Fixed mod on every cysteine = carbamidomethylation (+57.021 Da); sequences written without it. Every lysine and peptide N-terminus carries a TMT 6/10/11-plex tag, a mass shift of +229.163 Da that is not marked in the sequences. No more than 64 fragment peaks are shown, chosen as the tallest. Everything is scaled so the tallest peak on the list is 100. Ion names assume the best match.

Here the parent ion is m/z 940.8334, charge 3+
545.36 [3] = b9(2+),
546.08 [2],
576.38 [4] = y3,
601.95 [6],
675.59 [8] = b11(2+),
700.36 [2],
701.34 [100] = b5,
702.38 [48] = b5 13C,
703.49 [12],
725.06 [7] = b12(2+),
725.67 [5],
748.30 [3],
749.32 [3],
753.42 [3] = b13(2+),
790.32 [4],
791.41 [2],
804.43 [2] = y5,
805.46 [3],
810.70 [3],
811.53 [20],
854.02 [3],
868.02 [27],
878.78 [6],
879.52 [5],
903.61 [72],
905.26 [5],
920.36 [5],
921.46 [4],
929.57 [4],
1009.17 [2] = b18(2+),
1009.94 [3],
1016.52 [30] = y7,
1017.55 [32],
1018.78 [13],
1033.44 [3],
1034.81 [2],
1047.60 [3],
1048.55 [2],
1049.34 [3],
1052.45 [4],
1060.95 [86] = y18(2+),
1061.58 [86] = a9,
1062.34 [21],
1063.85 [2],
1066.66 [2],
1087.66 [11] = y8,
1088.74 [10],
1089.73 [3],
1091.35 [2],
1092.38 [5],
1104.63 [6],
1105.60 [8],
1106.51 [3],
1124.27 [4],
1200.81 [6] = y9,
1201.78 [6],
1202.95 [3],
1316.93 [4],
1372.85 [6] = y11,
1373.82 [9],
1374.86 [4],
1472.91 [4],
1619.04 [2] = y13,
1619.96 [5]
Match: GEVADPGPHLFVGDLAPDIDEAK (0.99)
Molecular formula: C121[13C]8H200N28[15N]2O40 | Calculated monoisotopic mass: 2819.4747 Da | Error: +1.3 ppm | Matched intensity: 53% | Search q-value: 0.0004 | Species: Paratrimastix pyriformis | Observed mass: 2819.478 Da

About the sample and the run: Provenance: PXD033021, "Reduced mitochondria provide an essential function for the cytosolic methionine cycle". Organism(s): Paratrimastix pyriformis. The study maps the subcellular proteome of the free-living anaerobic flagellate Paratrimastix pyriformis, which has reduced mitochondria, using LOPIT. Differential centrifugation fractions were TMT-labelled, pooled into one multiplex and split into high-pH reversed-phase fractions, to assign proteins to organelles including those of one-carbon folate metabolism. Sample details: material: cells; tmt channels: differential centrifugation subcellular fractions (LOPIT). The protease here was trypsin. The fragmentation method was CID, and the measurements were made on Orbitrap Fusion. Expect fragment mass errors of up to 0.5 m/z.